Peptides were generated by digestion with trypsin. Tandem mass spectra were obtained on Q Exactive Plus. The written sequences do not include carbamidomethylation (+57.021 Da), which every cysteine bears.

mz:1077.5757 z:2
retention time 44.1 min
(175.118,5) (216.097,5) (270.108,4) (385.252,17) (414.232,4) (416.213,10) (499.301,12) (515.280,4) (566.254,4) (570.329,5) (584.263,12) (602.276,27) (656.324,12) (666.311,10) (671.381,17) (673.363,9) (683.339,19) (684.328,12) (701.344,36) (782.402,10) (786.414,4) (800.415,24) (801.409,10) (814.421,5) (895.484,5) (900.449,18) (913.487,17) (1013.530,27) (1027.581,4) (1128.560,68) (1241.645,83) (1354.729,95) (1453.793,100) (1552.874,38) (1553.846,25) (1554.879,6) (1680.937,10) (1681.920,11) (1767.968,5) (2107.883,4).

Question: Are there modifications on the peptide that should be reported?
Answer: Nope.

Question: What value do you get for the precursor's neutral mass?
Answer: Computed: 2153.137 Da. Method: (m/z − 1.00728) × 2.

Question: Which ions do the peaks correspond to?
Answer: y1 175.118, y3 385.252, y4 499.301, y5 570.329, y6 671.381, y7 786.414, y8 900.449, y9 1013.530, y10 1128.560, y11 1241.645, y12 1354.729, y13 1453.793, y14 1552.874, y15 1680.937, y16 1767.968, b6 602.276, b7 701.344, b8 800.415, b9 913.487, b6-H2O 584.263, b7-H2O 683.339, b7-NH3 684.328, b8-H2O 782.402, b9-H2O 895.484, internal-SQ 216.097, internal-SQVV 414.232, internal-TSQV 416.213

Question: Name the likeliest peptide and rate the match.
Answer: VGETSQVVIIDLNDTANPIR, probability 0.99

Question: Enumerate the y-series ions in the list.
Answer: y1, y3, y4, y5, y6, y7, y8, y9, y10, y11, y12, y13, y14, y15 and y16.

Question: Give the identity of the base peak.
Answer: That peak, m/z 1453.793, is y13: the last 13 residues (VIIDLNDTANPIR), charge 1+.

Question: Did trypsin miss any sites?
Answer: None.